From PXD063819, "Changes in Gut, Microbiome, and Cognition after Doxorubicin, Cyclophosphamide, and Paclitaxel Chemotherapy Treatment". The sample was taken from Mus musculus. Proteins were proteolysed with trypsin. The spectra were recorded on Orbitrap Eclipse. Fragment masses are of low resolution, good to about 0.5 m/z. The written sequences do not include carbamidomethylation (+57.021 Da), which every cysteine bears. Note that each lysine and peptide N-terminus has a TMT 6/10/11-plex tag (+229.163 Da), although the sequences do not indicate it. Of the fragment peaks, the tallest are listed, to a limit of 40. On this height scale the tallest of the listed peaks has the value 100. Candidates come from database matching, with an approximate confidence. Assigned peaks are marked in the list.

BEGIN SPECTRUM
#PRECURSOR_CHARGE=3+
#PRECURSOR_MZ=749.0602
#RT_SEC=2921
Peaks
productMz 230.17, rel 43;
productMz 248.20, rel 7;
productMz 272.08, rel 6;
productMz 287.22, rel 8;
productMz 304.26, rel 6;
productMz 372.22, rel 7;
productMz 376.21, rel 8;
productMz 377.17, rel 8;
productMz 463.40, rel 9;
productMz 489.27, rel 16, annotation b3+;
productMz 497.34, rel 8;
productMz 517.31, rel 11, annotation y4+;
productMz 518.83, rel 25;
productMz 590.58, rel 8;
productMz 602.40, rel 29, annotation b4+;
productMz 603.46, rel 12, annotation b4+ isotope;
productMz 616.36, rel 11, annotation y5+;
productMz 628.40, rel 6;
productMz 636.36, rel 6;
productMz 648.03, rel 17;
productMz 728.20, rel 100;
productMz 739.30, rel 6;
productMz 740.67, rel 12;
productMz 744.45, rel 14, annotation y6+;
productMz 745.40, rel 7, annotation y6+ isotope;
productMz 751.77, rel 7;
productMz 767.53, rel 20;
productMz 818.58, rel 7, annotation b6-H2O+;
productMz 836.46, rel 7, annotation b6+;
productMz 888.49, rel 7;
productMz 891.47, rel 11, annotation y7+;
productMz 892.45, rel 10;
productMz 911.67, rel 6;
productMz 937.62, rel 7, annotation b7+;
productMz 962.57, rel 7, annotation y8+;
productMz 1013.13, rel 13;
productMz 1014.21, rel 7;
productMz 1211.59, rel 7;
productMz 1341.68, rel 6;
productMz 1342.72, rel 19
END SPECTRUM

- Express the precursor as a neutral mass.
  Taking the proton mass 1.00728 off the m/z and then multiplying by 3 gives 2244.159 Da.

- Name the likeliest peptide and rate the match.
  ASTIFSTGSDSAFQVTQIR - firm